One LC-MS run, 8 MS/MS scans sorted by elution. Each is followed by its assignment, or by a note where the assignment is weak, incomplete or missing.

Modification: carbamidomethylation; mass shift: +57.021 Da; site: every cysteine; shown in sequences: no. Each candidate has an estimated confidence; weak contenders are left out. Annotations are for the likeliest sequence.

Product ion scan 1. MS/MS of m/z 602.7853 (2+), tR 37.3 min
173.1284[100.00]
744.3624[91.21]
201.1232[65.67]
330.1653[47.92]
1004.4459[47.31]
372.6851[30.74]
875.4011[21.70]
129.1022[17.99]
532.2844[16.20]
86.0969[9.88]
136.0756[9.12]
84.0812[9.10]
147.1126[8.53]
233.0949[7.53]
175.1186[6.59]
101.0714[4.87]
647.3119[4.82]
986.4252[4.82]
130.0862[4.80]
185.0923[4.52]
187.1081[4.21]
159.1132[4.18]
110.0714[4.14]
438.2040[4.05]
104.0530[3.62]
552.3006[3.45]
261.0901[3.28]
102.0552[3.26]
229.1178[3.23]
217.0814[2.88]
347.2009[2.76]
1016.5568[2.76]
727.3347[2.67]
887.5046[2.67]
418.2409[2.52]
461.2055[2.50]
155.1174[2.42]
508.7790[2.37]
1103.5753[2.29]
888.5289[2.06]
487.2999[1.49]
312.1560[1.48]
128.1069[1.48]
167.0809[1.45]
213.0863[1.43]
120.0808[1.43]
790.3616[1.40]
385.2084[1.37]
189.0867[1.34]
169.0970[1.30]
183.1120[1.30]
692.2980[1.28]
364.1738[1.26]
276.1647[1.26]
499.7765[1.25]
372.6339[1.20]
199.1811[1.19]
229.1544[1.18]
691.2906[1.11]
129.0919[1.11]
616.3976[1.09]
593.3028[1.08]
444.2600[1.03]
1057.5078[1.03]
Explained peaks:
m/z 175.1186: y1+ +R
m/z 276.1647: y2+ +T
m/z 347.2009: y3+ +A
m/z 418.2409: y4+ +A
m/z 532.2844: y5+ +N
m/z 647.3119: y6+ +D
m/z 744.3624: y7+ +P
m/z 372.6851: y7++
m/z 875.4011: y8+ +M
m/z 438.2040: y8++
m/z 1004.4459: y9+ +E
m/z 201.1232: b2+ +TV
m/z 330.1653: b3+ +E
m/z 461.2055: b4+ +M
m/z 727.3347: y7-NH3+
m/z 364.1738: y7-NH3++
m/z 986.4252: y9-H2O+
m/z 183.1120: b2-H2O+
m/z 312.1560: b3-H2O+
m/z 173.1284: a2+
m/z 185.0923: internal-PD-CO
m/z 213.0863: internal-PD
m/z 229.1178: internal-VE
m/z 233.0949: internal-EM-CO
m/z 261.0901: internal-EM
m/z 102.0552: imm(E)
m/z 104.0530: imm(M)
Interpretation: TVEMPDNAATR
Confidence: 99%
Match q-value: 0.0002; Neutral mass: 1203.556 Da

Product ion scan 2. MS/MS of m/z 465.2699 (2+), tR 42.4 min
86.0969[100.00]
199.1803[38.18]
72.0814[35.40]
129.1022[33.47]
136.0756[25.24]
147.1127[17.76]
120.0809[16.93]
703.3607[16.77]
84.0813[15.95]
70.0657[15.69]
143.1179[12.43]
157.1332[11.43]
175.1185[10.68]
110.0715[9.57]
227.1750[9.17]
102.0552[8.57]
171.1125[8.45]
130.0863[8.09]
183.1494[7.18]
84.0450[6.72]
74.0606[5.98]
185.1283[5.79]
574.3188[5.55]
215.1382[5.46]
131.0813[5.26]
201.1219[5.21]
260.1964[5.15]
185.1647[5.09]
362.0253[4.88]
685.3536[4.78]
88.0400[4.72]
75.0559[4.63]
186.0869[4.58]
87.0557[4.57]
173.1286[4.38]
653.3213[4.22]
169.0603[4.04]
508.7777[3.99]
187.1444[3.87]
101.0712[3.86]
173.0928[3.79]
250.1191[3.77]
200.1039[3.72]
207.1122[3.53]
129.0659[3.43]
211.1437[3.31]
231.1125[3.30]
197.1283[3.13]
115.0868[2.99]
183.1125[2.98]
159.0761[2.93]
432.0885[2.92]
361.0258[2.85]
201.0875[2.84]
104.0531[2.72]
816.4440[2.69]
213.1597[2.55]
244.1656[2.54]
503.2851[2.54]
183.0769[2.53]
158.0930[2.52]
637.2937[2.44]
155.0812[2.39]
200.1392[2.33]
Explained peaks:
m/z 147.1127: y1+ +K
m/z 260.1964: y2+ +L
m/z 503.2851: y4+ +EN
m/z 574.3188: y5+ +A
m/z 703.3607: y6+ +E
m/z 816.4440: y7+ +I
m/z 227.1750: b2+ +LI
m/z 129.1022: y1-H2O+
m/z 130.0863: y1-NH3+
m/z 685.3536: y6-H2O+
m/z 199.1803: a2+
m/z 84.0450: imm(E-H2O)
m/z 84.0813: imm(K-NH3)
m/z 86.0969: imm(L/I)
m/z 87.0557: imm(N)
m/z 102.0552: imm(E)
Interpretation: LIEAENLK
Confidence: 95%
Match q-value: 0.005; Neutral mass: 928.525 Da

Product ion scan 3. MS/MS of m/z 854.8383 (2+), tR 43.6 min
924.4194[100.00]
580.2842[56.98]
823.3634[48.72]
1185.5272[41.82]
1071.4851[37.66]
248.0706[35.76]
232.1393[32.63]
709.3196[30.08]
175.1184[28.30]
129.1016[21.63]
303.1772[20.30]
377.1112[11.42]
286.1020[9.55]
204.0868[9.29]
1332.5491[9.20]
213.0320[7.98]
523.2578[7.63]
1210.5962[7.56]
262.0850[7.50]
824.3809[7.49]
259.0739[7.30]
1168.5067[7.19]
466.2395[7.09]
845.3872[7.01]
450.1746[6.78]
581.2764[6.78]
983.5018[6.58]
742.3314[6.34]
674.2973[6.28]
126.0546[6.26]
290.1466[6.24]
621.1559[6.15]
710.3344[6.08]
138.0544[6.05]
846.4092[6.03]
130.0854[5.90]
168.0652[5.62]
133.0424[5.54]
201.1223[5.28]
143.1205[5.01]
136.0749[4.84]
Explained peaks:
m/z 175.1184: y1+ +R
m/z 232.1393: y2+ +G
m/z 303.1772: y3+ +A
m/z 466.2395: y4+ +Y
m/z 523.2578: y5+ +G
m/z 580.2842: y6+ +G
m/z 709.3196: y7+ +E
m/z 823.3634: y8+ +N
m/z 924.4194: y9+ +T
m/z 1071.4851: y10+ +F
m/z 1185.5272: y11+ +N
m/z 1332.5491: y12+ +M[Oxidation]
m/z 248.0706: b2+ +SC
m/z 377.1112: b3+ +E
m/z 1168.5067: y11-NH3+
m/z 621.1559: b5-NH3+
m/z 262.0850: internal-M[Oxidation]N
m/z 133.0424: imm(C(cam))
m/z 136.0749: imm(Y)
Interpretation: SCEM[Oxidation]NFTNEGGYAGR
Confidence: 99%
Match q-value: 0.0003; Neutral mass: 1707.662 Da

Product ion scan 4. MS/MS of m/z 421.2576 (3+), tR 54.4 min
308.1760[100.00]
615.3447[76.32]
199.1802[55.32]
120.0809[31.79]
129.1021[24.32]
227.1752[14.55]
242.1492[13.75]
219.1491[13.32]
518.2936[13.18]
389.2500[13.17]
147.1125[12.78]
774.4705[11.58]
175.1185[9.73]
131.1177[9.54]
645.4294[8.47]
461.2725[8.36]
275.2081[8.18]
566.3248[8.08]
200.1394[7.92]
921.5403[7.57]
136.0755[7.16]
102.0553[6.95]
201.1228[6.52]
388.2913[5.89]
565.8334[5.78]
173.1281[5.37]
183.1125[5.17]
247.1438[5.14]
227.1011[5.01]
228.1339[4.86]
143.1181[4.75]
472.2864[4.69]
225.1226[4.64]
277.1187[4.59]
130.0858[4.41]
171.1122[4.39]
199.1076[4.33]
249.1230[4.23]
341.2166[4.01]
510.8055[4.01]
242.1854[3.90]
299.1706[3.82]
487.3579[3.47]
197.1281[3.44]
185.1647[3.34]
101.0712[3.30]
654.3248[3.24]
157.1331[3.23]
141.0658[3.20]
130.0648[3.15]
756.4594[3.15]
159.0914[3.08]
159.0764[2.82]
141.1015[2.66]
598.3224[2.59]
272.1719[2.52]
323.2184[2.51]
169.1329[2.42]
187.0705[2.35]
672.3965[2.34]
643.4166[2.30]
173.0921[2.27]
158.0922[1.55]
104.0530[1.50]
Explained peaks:
m/z 147.1125: y1+ +K
m/z 275.2081: y2+ +K
m/z 388.2913: y3+ +I
m/z 487.3579: y4+ +V
m/z 645.4294: y6+ +GT
m/z 323.2184: y6++
m/z 774.4705: y7+ +E
m/z 921.5403: y8+ +F
m/z 461.2725: y8++
m/z 510.8055: y9++ +V
m/z 242.1492: b2+ +IQ
m/z 341.2166: b3+ +V
m/z 129.1021: y1-H2O+
m/z 130.0858: y1-NH3+
m/z 756.4594: y7-H2O+
m/z 565.8334: y10-H2O++
m/z 566.3248: y10-NH3++
m/z 225.1226: b2-NH3+
m/z 101.0712: imm(Q)
m/z 102.0553: imm(E)
m/z 120.0809: imm(F)
Interpretation: IQVFEGTVIKK
Confidence: 90%
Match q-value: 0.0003; Neutral mass: 1260.751 Da

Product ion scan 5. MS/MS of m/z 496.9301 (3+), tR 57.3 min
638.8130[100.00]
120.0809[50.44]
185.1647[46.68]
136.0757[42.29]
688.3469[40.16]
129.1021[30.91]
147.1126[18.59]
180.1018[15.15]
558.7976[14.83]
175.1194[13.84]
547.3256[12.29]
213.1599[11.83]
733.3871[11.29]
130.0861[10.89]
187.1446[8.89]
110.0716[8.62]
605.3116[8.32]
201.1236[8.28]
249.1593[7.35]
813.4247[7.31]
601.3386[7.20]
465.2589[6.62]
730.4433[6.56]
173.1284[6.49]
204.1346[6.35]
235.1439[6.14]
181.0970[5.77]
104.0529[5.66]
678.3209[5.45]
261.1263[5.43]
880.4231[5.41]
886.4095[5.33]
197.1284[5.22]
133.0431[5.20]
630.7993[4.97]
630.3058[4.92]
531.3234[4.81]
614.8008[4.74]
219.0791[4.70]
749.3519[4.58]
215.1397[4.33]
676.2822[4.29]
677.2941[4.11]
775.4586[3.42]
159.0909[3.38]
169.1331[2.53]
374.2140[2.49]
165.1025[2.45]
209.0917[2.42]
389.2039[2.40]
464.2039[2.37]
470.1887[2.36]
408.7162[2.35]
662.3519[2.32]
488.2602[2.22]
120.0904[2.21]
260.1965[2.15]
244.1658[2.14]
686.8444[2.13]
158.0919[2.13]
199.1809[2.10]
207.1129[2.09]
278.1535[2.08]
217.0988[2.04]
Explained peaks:
m/z 175.1194: y1+ +R
m/z 374.2140: y3+ +AQ
m/z 488.2602: y4+ +N
m/z 601.3386: y5+ +L
m/z 813.4247: y7+ +PD
m/z 558.7976: y9++ +FR
m/z 638.8130: y10++ +C
m/z 688.3469: y11++ +V
m/z 213.1599: b2+ +IV
m/z 158.0919: y1-NH3+
m/z 630.3058: y10-NH3++
m/z 185.1647: a2+
m/z 464.2039: internal-CFR
m/z 120.0809: imm(F)
m/z 133.0431: imm(C(cam))
Interpretation: IVCFRPDLNAQR
Confidence: 99%
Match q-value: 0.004; Neutral mass: 1487.768 Da

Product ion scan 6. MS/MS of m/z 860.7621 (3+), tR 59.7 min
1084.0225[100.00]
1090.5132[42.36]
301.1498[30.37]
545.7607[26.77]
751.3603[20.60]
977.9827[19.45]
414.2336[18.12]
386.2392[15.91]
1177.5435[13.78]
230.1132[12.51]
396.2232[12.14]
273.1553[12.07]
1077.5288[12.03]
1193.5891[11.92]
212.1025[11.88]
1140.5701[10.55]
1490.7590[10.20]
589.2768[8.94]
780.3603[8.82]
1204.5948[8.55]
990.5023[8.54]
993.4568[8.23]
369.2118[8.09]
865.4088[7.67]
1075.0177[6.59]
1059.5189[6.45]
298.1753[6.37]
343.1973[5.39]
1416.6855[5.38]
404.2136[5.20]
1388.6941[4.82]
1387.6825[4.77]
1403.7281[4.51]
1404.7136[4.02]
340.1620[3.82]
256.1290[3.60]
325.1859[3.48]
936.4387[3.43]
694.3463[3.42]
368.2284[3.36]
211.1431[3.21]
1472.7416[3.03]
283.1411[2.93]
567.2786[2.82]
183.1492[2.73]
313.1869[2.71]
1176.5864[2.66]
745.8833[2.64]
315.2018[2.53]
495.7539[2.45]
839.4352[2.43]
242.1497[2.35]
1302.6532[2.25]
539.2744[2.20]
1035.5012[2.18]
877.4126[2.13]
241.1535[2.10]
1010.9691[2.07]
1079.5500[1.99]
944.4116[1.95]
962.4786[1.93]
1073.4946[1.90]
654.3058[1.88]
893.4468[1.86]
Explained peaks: nothing assigned
Interpretation: unknown
Neutral mass: 2579.264 Da

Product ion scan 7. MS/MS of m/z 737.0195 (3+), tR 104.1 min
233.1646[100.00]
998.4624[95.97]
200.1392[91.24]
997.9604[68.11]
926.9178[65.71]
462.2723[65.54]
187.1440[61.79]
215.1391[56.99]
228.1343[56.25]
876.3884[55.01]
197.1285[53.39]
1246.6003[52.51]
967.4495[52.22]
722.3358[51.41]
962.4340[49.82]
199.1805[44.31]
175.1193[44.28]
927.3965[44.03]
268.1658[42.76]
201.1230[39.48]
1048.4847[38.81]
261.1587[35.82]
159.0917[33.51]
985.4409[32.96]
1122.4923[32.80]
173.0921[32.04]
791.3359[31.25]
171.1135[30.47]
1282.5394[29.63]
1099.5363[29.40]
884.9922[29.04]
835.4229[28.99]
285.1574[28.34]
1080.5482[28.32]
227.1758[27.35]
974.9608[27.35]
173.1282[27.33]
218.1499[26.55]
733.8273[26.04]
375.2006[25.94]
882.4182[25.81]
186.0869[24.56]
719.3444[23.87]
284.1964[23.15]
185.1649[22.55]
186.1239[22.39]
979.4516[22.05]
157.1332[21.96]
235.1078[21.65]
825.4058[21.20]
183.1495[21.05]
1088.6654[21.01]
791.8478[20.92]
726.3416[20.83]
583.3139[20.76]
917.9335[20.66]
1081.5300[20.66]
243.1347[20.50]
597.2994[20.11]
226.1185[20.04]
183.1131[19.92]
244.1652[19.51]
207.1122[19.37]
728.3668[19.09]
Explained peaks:
m/z 175.1193: y1+ +R
m/z 597.2994: y5+
m/z 726.3416: y6+ +E
m/z 825.4058: y7+ +V
m/z 985.4409: y8+ +C
m/z 1122.4923: y9+ +H
m/z 1282.5394: y10+ +C
m/z 733.8273: y12++ +AL
m/z 791.3359: y13++ +D
m/z 876.3884: y15++ +GL
m/z 926.9178: y16++ +T
m/z 962.4340: y17++ +A
m/z 997.9604: y18++ +A
m/z 1048.4847: y19++ +T
m/z 215.1391: b2+ +IT
m/z 967.4495: y8-H2O+
m/z 197.1285: b2-H2O+
m/z 268.1658: b3-H2O+
m/z 187.1440: a2+
m/z 998.4624: y18++ M+1
Interpretation: ITAATGLDALCHCVEAYTSR
Confidence: 99%
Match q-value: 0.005; Neutral mass: 2208.037 Da

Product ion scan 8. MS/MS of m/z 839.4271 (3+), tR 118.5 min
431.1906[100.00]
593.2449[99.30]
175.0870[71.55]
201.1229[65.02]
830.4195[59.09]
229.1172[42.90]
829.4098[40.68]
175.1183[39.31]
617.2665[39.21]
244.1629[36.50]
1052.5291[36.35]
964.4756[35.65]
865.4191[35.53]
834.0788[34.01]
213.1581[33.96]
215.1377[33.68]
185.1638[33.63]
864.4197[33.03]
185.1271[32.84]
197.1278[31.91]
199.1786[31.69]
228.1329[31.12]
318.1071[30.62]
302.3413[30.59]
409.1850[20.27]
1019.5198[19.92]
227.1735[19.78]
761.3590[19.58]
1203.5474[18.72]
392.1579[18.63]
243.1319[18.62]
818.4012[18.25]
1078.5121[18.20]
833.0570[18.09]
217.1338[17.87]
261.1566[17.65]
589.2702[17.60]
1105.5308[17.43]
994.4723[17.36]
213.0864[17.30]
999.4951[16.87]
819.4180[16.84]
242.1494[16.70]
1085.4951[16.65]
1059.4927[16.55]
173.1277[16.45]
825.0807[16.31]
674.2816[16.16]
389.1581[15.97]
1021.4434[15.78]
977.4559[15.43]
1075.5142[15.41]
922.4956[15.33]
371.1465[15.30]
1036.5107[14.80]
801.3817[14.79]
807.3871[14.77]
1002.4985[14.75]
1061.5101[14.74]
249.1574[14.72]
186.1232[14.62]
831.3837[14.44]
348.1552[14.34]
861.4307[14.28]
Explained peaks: nothing assigned
Interpretation: none found
Neutral mass: 2515.259 Da

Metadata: Digestion: trypsin.